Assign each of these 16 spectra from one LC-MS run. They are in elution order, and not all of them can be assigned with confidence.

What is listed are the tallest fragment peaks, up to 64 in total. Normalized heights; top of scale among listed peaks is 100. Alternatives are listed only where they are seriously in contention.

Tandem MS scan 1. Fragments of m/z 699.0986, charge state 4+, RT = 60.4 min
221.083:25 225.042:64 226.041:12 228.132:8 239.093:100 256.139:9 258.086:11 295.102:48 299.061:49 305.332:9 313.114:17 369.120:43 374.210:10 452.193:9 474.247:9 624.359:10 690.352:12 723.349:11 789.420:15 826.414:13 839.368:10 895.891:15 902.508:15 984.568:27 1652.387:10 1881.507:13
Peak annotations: 374.210 = y3 +QAR; 256.139 = y4^2 +H; 624.359 = y5 +I; 826.414 = y7 +SD; 839.368 = y14^2; 228.132 = b3 +AVG; 789.420 = b8; 902.508 = b9 +I; 723.349 = b20^3
Candidate sequences:
#1 AVGPHDVLIVISHC(+57.02)GIC(+57.02)HSDIHQAR isolated at M+2 (prob. 90%)

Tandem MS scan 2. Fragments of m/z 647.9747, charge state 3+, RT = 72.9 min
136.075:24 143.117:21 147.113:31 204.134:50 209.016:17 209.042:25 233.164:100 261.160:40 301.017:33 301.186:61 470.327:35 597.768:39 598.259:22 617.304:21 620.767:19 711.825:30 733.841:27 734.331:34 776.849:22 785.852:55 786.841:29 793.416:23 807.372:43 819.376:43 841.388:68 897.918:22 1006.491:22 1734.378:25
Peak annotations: 147.113 = y1 +K; 204.134 = y2 +G; 301.186 = y3 +P; 733.841 = y14^2; 841.388 = y16^2 +SQ; 897.918 = y17^2 +L; 261.160 = b2 +FL; 597.768 = b10^2; 785.852 = b14^2; 776.849 = b14-H2O^2; 233.164 = a2
Candidate sequences:
#1 FLSQPFHVAEAFTGAPGK + a calcium ion in place of two protons (+37.947 Da) (site open) (prob. 40%)

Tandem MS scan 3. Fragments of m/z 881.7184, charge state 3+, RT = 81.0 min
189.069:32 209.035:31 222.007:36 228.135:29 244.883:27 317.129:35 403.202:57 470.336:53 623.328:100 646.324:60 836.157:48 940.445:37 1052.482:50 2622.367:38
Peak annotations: 403.202 = y3 +NNR; 646.324 = y5 +KD; 1052.482 = y9; 189.069 = b2 +GM; 317.129 = b3 +Q
Candidate sequences:
#1 GMQWVVAMQGSDGGWGAYDKDNNR isolated at M+1 (prob. 60%)

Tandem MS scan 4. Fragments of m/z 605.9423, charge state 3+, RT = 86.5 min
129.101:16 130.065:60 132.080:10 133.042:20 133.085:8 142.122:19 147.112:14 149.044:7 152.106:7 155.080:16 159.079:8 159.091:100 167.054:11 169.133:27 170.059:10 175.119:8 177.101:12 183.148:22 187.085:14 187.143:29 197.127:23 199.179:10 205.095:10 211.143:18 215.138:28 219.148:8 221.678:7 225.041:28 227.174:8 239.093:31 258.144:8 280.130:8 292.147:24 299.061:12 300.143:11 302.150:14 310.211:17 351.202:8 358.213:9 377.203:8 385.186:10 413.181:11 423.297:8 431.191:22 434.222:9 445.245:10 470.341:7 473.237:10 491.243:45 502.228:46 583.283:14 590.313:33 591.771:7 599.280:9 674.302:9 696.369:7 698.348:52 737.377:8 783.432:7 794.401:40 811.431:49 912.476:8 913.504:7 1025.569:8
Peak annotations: 147.112 = y1 +K; 377.203 = y3 +TE; 434.222 = y4 +G; 491.243 = y5 +G; 590.313 = y6 +V; 737.377 = y7 +F; 794.401 = y8 +G; 211.143 = b2 +PL; 358.213 = b3 +F; 445.245 = b4 +S; 129.101 = y1-H2O; 258.144 = y2-H2O; 473.237 = y5-H2O; 183.148 = a2; 133.042 = immonium C(cam); 159.091 = immonium W
Candidate sequences:
#1 PLFSC(+57.02)C(+57.02)AWGFVGGTEK (prob. 99%)

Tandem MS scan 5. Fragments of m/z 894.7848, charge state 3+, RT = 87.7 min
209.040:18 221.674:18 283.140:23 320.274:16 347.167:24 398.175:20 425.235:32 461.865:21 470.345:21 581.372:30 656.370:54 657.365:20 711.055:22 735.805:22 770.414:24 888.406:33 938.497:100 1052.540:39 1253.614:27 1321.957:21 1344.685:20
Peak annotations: 347.167 = y3 +GDR; 656.370 = y6 +PVI; 770.414 = y7 +N; 938.497 = y9 +PA; 1052.540 = y10 +N; 1253.614 = y12 +NS; 283.140 = internal NPA; 425.235 = internal PVLD
Candidate sequences:
#1 AVGVNMNM(+15.99)APVLDVNSNPANPVIGDR isolated at M+2 (prob. 30%)
#2 AVGVNM(+15.99)NMAPVLDVNSNPANPVIGDR isolated at M+2 (prob. 25%)
Same sequence; the site is what is uncertain.

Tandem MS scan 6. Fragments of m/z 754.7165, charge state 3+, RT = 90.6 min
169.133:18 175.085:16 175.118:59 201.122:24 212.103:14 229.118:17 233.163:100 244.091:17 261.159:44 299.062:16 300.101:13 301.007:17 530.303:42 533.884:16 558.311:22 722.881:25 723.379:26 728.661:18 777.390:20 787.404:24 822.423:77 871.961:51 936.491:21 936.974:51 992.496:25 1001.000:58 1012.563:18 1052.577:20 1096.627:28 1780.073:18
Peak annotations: 175.118 = y1 +R; 530.303 = y5; 722.881 = y13^2; 822.423 = y15^2 +AQ; 871.961 = y16^2 +V; 936.491 = y17^2 +E; 1001.000 = y18^2 +E; 261.159 = b2 +FL; 992.496 = y18-NH3^2; 233.163 = a2; 201.122 = internal TV; 229.118 = internal EV; 723.379 = y13^2+i
Candidate sequences:
#1 FLEEVAQTVESLNRDNGALR isolated at M+1 (prob. 90%)

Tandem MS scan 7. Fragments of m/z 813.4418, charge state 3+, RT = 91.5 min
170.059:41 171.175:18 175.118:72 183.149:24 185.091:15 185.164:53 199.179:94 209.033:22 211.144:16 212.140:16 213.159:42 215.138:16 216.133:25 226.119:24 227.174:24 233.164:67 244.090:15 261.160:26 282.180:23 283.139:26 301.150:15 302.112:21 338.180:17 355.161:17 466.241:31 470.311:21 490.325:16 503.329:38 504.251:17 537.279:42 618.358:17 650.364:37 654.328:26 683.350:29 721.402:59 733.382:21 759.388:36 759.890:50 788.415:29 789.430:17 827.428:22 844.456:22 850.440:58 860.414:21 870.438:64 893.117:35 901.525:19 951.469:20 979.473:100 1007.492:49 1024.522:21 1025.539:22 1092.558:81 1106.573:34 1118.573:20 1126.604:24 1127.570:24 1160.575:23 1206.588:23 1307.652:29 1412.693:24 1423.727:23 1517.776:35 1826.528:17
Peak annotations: 175.118 = y1 +R; 466.241 = y3 +YQ; 537.279 = y4 +A; 650.364 = y5 +L; 721.402 = y6 +A; 850.440 = y7 +E; 979.473 = y8 +E; 1092.558 = y9 +L; 227.174 = b2 +IL; 788.415 = b7; 901.525 = b8 +L; 1517.776 = y13-H2O; 759.388 = y13-H2O^2; 759.890 = y13-NH3^2; 199.179 = a2; 301.150 = internal GDK
Candidate sequences:
#1 ILGDKFNLLDSKLEEALAYQR isolated at M+2 (prob. 99%)

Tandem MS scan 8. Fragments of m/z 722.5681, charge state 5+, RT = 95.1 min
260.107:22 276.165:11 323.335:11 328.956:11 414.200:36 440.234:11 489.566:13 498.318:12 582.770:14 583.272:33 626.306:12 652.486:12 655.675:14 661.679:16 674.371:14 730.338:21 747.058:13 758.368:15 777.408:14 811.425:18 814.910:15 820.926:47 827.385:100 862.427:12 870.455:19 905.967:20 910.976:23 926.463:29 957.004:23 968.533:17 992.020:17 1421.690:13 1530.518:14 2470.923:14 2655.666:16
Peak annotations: 583.272 = y5; 730.338 = y6 +F; 827.385 = y7 +P; 414.200 = y7^2; 926.463 = y8 +V; 910.976 = b20-H2O^2
Candidate sequences:
#1 M(+15.99)AGVGGQGVVTGSHILSTAVINAGGESTIVPFYGSEK isolated at M+2 (prob. 50%)
#2 MAGVGGQGVVTGSH(+15.99)ILSTAVINAGGESTIVPFYGSEK isolated at M+2 (prob. 5%)
Same sequence; the site is what is uncertain.

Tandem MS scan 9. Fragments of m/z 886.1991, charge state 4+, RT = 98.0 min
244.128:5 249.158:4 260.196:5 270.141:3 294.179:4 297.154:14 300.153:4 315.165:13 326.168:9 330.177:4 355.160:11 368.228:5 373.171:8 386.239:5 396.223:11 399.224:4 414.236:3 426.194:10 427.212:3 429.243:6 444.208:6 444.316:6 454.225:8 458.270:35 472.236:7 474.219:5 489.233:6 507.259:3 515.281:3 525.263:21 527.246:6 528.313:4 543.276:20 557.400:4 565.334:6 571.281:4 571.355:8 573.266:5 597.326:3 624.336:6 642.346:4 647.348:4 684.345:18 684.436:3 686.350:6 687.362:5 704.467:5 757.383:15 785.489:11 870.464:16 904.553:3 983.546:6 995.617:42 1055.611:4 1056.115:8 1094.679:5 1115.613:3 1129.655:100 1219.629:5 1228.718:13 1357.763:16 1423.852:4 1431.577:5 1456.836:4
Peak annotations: 458.270 = y4; 571.355 = y5 +I; 684.436 = y6 +L; 785.489 = y7 +T; 995.617 = y9 +PL; 1094.679 = y10 +V; 1423.852 = y13 +SNK; 1055.611 = y19^2; 474.219 = b5; 684.345 = b7 +PL; 1431.577 = b14; 326.168 = internal DPL; 330.177 = internal SNK; 429.243 = internal VSNK; 489.233 = internal PVEY; 687.362 = internal PVEYVV; 1056.115 = y19^2+i
Candidate sequences:
#1 LASSDPLPDGSC(+57.02)C(+57.02)APVEYVVSNKVPLTLIPSVR isolated at M+1 (prob. 75%)
#2 LASSDPLPDGSC(+57.02)C(+57.02)APVEYVVSN(+0.98)KVPLTLIPSVR (prob. 10%)
Deamidation and a 13C precursor both add about 1 Da.

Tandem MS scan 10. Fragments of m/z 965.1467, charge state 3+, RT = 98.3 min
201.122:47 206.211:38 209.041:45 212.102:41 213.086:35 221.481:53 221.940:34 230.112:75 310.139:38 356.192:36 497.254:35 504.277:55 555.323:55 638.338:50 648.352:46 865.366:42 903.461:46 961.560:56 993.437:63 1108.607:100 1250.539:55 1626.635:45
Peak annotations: 504.277 = y4; 993.437 = y9; 1250.539 = y11 +QE; 638.338 = b6; 961.560 = b9 +PLL; 1108.607 = b10 +F
Candidate sequences:
#1 RPQGAQPLLFWVTFQEGTSEDSIER isolated at M+2 (prob. 90%)

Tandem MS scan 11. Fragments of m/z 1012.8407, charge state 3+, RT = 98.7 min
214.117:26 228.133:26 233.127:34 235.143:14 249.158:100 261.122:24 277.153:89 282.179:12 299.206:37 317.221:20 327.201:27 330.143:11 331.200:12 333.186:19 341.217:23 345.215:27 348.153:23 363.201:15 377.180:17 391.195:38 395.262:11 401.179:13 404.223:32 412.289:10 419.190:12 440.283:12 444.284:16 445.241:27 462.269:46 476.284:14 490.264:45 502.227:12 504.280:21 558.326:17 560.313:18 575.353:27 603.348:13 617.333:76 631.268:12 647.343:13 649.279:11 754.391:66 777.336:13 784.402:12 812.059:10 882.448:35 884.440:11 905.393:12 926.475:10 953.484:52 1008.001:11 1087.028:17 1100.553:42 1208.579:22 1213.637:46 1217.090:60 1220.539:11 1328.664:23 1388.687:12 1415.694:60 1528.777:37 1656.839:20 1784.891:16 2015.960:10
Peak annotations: 333.186 = y3 +SAR; 404.223 = y4 +A; 560.313 = y6 +GV; 617.333 = y7 +G; 754.391 = y8 +H; 882.448 = y9 +Q; 953.484 = y10 +A; 1100.553 = y11 +F; 1213.637 = y12 +L; 1328.664 = y13 +D; 1415.694 = y14 +S; 1528.777 = y15 +L; 1656.839 = y16 +Q; 1784.891 = y17 +Q; 1008.001 = y19^2 +TE; 1087.028 = y21^2 +SA; 1217.090 = y23^2 +PY; 277.153 = b2 +IY; 490.264 = b5 +VGG; 603.348 = b6 +L; 884.440 = y17-NH3^2; 1208.579 = y23-NH3^2; 249.158 = a2; 462.269 = a5; 575.353 = a6; 214.117 = internal VGG; 228.133 = internal GGL; 233.127 = internal PY-CO; 261.122 = internal PY; 327.201 = internal VGGL; 330.143 = internal PYS-H2O; 348.153 = internal PYS; 377.180 = internal YVGG; 419.190 = internal PYSA; 649.279 = internal PYSATE
Candidate sequences:
#1 IYVGGLPYSATEQQLSDLFAQHGGVASAR isolated at M+1 (prob. 99%)

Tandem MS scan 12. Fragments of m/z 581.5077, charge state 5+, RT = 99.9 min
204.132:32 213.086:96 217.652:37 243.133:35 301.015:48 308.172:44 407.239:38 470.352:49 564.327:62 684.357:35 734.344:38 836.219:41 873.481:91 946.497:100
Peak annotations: 204.132 = y2 +GK; 873.481 = y8; 734.344 = b6; 946.497 = b8 +LV; 684.357 = y12-H2O^2
Candidate sequences:
#1 IYDRGELVFPDVIEVFHPQVITMGK isolated at M+1 (prob. 60%)

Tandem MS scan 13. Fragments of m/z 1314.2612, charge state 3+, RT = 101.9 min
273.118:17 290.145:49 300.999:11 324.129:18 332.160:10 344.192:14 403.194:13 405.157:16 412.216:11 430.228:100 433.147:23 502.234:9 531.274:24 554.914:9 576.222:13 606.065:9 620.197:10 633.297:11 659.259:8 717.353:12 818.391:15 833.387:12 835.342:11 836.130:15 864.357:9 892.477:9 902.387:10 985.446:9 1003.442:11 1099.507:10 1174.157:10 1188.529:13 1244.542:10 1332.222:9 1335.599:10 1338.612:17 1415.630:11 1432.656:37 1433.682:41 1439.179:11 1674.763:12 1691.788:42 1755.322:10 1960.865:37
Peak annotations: 430.228 = y4; 531.274 = y5 +T; 717.353 = y6 +W; 818.391 = y7 +T; 1335.599 = y12; 1432.656 = y13 +P; 1691.788 = y16 +GTT; 1960.865 = y19 +PGN(+0.98); 1338.612 = y27^2; 273.118 = b4; 433.147 = b5 +C(+57.02); 835.342 = b9; 412.216 = y4-H2O; 1415.630 = y13-NH3; 1674.763 = y16-NH3; 659.259 = b7-H2O; 332.160 = internal PFS; 344.192 = internal TGGK; 403.194 = internal PFSA; 405.157 = internal C(+57.02)PF
Candidate sequences:
#1 TGGGC(+57.02)PFSAMVAEMGLATGGKPGN(+0.98)GTTPGPSEFTWTPDAK (prob. 90%)

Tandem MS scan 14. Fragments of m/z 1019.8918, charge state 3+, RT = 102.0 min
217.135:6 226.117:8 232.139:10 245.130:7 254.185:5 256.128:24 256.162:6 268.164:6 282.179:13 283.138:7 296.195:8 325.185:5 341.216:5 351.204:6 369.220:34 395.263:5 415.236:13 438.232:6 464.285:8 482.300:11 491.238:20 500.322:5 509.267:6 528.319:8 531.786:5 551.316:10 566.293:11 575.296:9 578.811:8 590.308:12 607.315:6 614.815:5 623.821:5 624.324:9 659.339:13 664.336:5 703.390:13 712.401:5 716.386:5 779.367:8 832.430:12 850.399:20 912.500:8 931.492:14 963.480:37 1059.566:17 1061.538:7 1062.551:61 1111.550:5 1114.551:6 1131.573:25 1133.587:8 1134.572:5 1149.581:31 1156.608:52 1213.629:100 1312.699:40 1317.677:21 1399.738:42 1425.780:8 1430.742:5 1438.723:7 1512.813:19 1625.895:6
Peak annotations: 232.139 = y2 +GR; 491.238 = y4 +C(+57.02)V; 590.308 = y5 +V; 703.390 = y6 +L; 832.430 = y7 +E; 931.492 = y8 +V; 1059.566 = y9 +Q; 1156.608 = y10 +P; 578.811 = y10^2; 1213.629 = y11 +G; 607.315 = y11^2; 1312.699 = y12 +V; 1425.780 = y13 +L; 1512.813 = y14 +S; 1625.895 = y15 +L; 664.336 = b7; 779.367 = b8 +D; 850.399 = b9 +A; 963.480 = b10 +L; 1062.551 = b11 +V; 531.786 = b11^2; 1149.581 = b12 +S; 575.296 = b12^2; 623.821 = b13^2 +P; 1317.677 = b14 +A; 659.339 = b14^2; 1430.742 = b15 +I; 438.232 = b5-H2O; 509.267 = b6-H2O; 1131.573 = b12-H2O; 566.293 = b12-H2O^2; 614.815 = b13-H2O^2; 226.117 = internal PQ; 256.128 = internal SPA; 282.179 = internal PAI; 283.138 = internal GPQ; 325.185 = internal PQV; 395.263 = internal PAIL; 624.324 = b13^2+i
Candidate sequences:
#1 AADVVAHDALVSPAILSLVGPQVELVC(+57.02)VGR isolated at M+2 (prob. 99%)

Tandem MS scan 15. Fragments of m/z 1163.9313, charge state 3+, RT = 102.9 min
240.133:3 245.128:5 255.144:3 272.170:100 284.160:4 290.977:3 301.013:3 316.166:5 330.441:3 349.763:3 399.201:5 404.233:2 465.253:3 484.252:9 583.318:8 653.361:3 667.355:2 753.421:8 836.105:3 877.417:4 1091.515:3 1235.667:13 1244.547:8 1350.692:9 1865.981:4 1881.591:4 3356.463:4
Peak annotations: 272.170 = y2 +PR; 484.252 = y4 +PD; 583.318 = y5 +V; 753.421 = y7 +AV; 1235.667 = y12; 1350.692 = y13 +D; 1865.981 = y18; 255.144 = y2-NH3; 284.160 = b3-H2O; 245.128 = internal PF; 316.166 = internal PFA
Candidate sequences:
#1 TTVFNALTGGGALAANYPFATVDPNTGIAVVPDPR isolated at M+2 (prob. 50%)
#2 TTVFN(+0.98)ALTGGGALAANYPFATVDPNTGIAVVPDPR isolated at M+1 (prob. 5%)
Deamidation and a 13C precursor both add about 1 Da.

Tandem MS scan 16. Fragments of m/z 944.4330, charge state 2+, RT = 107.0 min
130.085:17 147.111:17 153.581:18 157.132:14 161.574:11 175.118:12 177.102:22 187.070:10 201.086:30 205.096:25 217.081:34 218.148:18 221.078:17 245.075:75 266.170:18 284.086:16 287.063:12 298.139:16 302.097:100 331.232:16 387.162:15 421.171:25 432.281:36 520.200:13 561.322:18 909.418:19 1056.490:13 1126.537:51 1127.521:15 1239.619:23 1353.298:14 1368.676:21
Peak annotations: 147.111 = y1 +K; 218.148 = y2 +A; 331.232 = y3 +L; 432.281 = y4 +T; 561.322 = y5 +E; 1126.537 = y9; 1239.619 = y10 +L; 245.075 = b2 +DE; 302.097 = b3 +G; 520.200 = b5 +FA; 130.085 = y1-NH3; 284.086 = b3-H2O; 217.081 = a2; 177.102 = internal GF-CO; 187.070 = internal EG; 201.086 = internal AE; 205.096 = internal GF
Candidate sequences:
#1 DEGFAELAEW(+31.99)FETLAK (prob. 85%)

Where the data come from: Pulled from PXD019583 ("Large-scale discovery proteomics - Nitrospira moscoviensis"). Sample: Nitrospira moscoviensis. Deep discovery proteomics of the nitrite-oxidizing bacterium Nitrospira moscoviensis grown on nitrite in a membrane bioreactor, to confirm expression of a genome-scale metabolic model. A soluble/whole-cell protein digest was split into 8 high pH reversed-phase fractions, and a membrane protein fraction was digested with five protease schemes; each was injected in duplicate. Sample details: run type: fraction series; strain: M-1; genome: NZ_CP011801.1; material: cells; medium: NOB mineral salts medium with nitrite; setting: membrane bioreactor, steady state; extract: soluble protein fraction, high pH reversed-phase fractionated; fraction: high pH fraction 7. Cleaved with trypsin. Acquisition was done on Q Exactive.